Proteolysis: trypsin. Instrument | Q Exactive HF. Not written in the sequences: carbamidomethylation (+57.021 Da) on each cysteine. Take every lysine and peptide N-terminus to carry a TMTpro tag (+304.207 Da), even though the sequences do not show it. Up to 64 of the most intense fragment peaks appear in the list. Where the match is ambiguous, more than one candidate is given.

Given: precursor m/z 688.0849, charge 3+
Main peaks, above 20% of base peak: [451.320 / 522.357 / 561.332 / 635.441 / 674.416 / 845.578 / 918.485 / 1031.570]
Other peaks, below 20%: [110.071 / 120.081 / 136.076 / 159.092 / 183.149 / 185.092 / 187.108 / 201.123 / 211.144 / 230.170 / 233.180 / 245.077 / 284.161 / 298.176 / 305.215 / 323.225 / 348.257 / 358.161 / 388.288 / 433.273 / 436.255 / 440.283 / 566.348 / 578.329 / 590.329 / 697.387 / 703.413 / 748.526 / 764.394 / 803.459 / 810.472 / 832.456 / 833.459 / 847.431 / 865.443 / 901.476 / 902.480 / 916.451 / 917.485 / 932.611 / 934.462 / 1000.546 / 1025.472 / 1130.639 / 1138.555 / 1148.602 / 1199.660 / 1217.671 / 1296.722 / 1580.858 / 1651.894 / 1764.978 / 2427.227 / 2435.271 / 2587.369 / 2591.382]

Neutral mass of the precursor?
2061.233 Da. Working: subtract the proton mass 1.00728 from the m/z, then multiply by 3.

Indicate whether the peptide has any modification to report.
None to report.

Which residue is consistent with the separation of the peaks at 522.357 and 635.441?
Subtraction gives 113.084, which matches the residue mass of leucine or isoleucine (L/I) (113.084).

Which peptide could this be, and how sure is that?
QQLEDIVSPIIAK (high)

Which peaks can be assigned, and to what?
918.485 b_5, 522.357 y_2, 451.320 y_1, 635.441 y_3, 1031.570 b_6, 845.578 y_5, 561.332 b_2, 674.416 b_3, 183.149 int(PI-CO), 803.459 b_4, 1130.639 b_7, 211.144 int(PI), 932.611 y_6, 1199.660 b_8-H2O, 433.273 b_1, 305.215 intact tag, 748.526 y_4, 1217.671 b_8, 284.161 int(VSP), 298.176 int(SPI), 185.092 int(SP), 1296.722 b_9-H2O, 358.161 int(LED), 187.108 int(VS), 245.077 int(ED)

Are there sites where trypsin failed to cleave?
No missed sites.

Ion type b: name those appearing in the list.
b1, b2, b3, b4, b5, b6, b7 and b8.